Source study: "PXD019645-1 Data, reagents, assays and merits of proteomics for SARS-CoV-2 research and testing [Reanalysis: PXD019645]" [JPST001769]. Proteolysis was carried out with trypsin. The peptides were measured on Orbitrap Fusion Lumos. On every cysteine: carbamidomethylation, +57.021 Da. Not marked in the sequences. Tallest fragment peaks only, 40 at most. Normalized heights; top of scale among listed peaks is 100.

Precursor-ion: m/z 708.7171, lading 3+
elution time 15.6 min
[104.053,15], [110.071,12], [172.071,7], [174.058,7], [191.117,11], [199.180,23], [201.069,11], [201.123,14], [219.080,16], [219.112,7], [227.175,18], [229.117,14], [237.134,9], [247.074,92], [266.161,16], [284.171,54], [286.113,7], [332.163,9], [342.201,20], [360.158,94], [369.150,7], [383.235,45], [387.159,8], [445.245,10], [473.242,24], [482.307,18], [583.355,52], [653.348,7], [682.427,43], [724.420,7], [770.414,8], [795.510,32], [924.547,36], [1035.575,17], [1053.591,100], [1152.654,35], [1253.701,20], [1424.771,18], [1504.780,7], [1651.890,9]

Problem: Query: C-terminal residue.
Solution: K (lysine).

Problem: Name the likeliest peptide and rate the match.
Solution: MDILLNGNTVEELVTVVHK
Estimated probability: 0.99

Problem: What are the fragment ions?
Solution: immonium M at 104.053 | immonium H at 110.071 | NG internal at 172.071 | IL-CO internal at 199.180 | TV internal at 201.123 | a(2) at 219.080 | IL internal at 227.175 | DI internal at 229.117 | VH internal at 237.134 | b(2) at 247.074 | y(2)-H2O at 266.161 | y(2) at 284.171 | NGN internal at 286.113 | a(3) at 332.163 | DIL internal at 342.201 | b(3) at 360.158 | y(3) at 383.235 | NGNT internal at 387.159 | a(4) at 445.245 | b(4) at 473.242 | y(4) at 482.307 | y(5) at 583.355 | y(6) at 682.427 | y(7) at 795.510 | y(8) at 924.547 | y(9)-H2O at 1035.575 | y(9) at 1053.591 | y(10) at 1152.654 | y(11) at 1253.701 | y(13) at 1424.771 | y(15) at 1651.890

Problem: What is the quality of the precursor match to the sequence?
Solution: m/z calculated: 708.7172. Resulting error: -0.1 ppm.